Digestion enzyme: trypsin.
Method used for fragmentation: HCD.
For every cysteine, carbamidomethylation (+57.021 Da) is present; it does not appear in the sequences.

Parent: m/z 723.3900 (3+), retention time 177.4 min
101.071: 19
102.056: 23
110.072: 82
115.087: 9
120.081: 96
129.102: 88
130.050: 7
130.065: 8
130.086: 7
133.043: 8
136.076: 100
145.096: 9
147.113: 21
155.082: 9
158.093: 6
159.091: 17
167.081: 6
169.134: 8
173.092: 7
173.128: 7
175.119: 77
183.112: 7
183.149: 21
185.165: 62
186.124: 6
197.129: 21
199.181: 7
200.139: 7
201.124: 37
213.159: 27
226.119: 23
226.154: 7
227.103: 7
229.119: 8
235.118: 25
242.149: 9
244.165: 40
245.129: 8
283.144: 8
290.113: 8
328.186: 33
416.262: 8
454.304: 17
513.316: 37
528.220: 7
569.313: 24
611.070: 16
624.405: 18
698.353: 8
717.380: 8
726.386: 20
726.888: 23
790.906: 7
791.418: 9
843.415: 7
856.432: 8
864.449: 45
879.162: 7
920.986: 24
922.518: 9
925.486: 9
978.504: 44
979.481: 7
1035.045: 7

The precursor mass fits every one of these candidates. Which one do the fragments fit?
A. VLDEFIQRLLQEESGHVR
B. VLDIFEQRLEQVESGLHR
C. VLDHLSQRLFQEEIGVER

B, i.e. VLDIFEQRLEQVESGLHR. For the b and y ions, the match counts are 8 for A, 13 for B and 6 for C.

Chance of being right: 99%
Assignments: 101.071: Imm-Q, 102.056: Imm-E, 110.072: Imm-H, 120.081: Imm-F, 158.093: y1-NH3, 175.119: y1, 185.165: a2, 201.124: int. LD-CO, 213.159: b2, 229.119: int. LD, 328.186: b3, 569.313: y5, 698.353: y6, 717.380: b6, 726.386: y12^2+, 726.888: b12-H2O^2+, 790.906: y13^2+, 791.418: b13-H2O^2+, 864.449: y14^2+, 920.986: y15^2+, 925.486: y8, 978.504: y16^2+, 1035.045: y17^2+